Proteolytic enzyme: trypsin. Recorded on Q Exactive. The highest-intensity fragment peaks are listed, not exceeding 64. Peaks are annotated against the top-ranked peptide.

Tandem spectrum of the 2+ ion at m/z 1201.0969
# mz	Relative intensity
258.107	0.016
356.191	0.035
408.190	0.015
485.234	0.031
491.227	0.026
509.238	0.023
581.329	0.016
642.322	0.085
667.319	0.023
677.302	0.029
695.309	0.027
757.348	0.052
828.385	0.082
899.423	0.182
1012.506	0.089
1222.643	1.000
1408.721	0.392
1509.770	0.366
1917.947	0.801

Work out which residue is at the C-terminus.
Lysine (K).

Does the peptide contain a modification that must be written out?
No reportable modification.

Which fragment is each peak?
642.322 is y6, 757.348 is y7, 828.385 is y8, 899.423 is y9, 1012.506 is y10, 1222.643 is y12, 1408.721 is y13, 1509.770 is y14, 356.191 is b3, 485.234 is b4, 258.107 is QE internal, 408.190 is PYF internal, 509.238 is PYFT internal, 581.329 is PLIAAD internal

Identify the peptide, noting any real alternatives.
NLQEPYFTWPLIAADGGYAFK (firm)

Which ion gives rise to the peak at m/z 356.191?
You are looking at b3 at m/z 356.191, which corresponds to the first 3 residues (NLQ), charge 1+.

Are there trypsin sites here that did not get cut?
None.

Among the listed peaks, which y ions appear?
y6, y7, y8, y9, y10, y12, y13 and y14.

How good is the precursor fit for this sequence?
m/z calculated: 1201.0968. Resulting error: +0.1 ppm.